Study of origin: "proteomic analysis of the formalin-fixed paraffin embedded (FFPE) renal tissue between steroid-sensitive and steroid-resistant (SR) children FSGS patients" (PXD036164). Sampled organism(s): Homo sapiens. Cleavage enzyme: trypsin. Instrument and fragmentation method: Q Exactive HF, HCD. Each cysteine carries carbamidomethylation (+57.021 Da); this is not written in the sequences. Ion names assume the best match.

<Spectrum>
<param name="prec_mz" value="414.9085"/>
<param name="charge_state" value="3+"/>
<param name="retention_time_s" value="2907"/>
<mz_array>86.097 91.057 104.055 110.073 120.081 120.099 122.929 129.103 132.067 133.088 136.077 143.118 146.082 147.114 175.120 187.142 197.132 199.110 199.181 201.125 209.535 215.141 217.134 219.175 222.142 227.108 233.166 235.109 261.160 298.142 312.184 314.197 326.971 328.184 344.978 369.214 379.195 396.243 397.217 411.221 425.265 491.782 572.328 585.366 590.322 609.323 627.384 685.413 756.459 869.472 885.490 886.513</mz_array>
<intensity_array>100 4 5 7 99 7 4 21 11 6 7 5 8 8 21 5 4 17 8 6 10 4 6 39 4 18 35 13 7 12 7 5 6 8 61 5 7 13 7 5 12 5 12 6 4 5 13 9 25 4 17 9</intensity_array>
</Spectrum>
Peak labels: 86.097 imm(L/I); 120.081 imm(F); 233.166 a2; 756.459 y6; 175.120 y1; 885.490 y7; 298.142 PEA internal; 572.328 y4; 425.265 y3; 685.413 y5; 261.160 b2; 312.184 y2; 110.073 imm(H); 491.782 y8^2+
Proposed peptide: FLPEALFLHR, probability 99%
Modified residues: none; Theoretical neutral mass: 1241.6921 Da; From protein: Dol-P-Man:Man(5)GlcNAc(2)-PP-Dol alpha-1,3-mannosyltransferase (ALG3, Q92685); Position in protein: 278-287; Observed mass: 1241.704 Da